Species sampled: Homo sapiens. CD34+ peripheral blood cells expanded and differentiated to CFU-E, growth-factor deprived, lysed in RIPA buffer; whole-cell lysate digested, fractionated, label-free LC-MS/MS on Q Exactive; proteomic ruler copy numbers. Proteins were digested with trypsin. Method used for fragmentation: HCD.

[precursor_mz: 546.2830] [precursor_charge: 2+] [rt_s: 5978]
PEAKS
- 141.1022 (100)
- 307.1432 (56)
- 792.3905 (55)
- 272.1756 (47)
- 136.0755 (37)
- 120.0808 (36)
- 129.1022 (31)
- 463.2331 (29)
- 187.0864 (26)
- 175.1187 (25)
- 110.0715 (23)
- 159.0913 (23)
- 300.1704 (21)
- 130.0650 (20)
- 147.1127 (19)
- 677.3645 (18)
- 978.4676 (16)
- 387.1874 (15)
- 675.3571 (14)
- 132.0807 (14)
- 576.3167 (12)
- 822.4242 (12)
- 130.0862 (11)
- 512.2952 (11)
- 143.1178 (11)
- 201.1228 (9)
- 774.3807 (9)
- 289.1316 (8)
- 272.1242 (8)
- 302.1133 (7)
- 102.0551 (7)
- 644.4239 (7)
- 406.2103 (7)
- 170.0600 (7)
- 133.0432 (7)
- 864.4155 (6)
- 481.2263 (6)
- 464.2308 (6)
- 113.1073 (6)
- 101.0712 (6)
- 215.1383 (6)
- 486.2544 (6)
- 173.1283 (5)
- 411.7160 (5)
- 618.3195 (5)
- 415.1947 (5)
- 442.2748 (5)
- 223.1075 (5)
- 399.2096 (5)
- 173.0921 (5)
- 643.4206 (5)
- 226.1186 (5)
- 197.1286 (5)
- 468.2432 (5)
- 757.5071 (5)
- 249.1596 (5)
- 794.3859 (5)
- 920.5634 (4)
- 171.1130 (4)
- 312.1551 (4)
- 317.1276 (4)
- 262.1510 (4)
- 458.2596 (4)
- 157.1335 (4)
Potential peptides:
#1 LWN[Deamidated]TLGVC[Carbamidomethyl]K [almost certain]
Mass error: +3.0 ppm | Cleavages seen: 8 of 8 | Source protein: Small ribosomal subunit protein RACK1 (RACK1, P63244) | Measured neutral mass: 1090.551 Da
Marked peaks: 147.1127 y1+ +K, 307.1432 y2+ +C[Carbamidomethyl], 406.2103 y3+ +V, 463.2331 y4+ +G, 576.3167 y5+ +L, 677.3645 y6+ +T, 792.3905 y7+ +N[Deamidated], 978.4676 y8+ +W, 300.1704 b2+ +LW, 415.1947 b3+ +N[Deamidated], 129.1022 y1-H2O+, 130.0862 y1-NH3+, 289.1316 y2-H2O+, 774.3807 y7-H2O+, 481.2263 y8-NH3++, 272.1756 a2+, 317.1276 internal GVC[Carbamidomethyl], 387.1874 internal N[Deamidated]TLG, 133.0432 immonium C(cam), 159.0913 immonium W